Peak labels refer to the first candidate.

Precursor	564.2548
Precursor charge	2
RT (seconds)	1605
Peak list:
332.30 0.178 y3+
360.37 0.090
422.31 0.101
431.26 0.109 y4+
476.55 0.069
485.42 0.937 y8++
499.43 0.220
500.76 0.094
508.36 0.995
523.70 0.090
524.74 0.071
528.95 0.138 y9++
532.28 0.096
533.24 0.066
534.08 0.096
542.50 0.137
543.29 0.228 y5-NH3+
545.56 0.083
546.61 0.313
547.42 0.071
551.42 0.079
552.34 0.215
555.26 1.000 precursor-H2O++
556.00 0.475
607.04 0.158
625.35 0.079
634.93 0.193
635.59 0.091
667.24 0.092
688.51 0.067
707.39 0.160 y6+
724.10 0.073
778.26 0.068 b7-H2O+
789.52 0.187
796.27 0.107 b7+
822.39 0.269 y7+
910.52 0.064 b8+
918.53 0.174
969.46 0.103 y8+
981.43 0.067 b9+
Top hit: ASFDM[Oxidation]EVNAK (99%)
Modified residues: oxidation on M5
Molecular formula: C47H74N12O18S
Bonds covered: 8 of 9
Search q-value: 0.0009
Measured neutral mass: 1126.495 Da
Order taken from the database: M5-E6

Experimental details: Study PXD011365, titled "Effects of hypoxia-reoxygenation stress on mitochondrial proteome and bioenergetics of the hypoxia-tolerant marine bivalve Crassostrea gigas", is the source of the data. The specimen is from Magallana gigas. Experimental condition: material: gill mitochondria. Proteolysis was carried out with trypsin. The experiment used CID for fragmentation. Expect fragment mass errors of up to 0.5 m/z.